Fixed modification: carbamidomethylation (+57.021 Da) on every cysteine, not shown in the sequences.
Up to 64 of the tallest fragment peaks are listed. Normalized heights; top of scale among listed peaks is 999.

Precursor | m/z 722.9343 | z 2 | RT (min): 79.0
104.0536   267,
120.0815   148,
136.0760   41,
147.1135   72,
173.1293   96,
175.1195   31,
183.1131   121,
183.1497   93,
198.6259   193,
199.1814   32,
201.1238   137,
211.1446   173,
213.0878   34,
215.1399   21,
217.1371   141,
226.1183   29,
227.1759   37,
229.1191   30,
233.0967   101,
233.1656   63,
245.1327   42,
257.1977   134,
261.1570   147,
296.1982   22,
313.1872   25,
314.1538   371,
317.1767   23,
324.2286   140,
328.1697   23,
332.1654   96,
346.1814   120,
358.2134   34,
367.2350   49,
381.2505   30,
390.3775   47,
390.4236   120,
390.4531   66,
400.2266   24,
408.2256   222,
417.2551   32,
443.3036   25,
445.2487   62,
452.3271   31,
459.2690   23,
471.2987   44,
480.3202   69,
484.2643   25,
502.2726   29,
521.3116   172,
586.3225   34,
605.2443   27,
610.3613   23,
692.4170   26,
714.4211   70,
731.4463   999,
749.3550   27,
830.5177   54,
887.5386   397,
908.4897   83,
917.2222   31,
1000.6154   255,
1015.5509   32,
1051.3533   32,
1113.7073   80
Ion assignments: 104.05 Imm-M; 120.08 Imm-F; 147.11 y1; 173.13 a2; 183.11 b2-H2O; 183.15 internal PL-CO; 199.18 internal LL-CO; 201.12 b2; 211.14 internal PL; 217.14 internal ML-CO; 227.18 internal LL; 233.10 internal TM; 245.13 internal ML; 261.16 y2; 314.15 b3-H2O; 324.23 internal PLL; 328.17 internal TML-H2O; 332.17 b3; 346.18 internal TML; 367.24 internal LGVP; 408.23 y3; 417.26 a4; 445.25 b4; 459.27 internal TMLL; 471.30 internal PLLF; 521.31 y4; 714.42 b7; 731.45 y6; 830.52 y7; 887.54 y8; 1000.62 y9; 1113.71 y10
Best candidate: VTMLLGVPLLFNK
How sure: very strong, 99%
Mods: none
Monoisotopic mass: 1443.8523 Da
Cleavages seen: 10 of 12
Precursor neutral mass: 1443.854 Da

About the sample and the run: Cleavage enzyme: trypsin. Instrument | Q Exactive.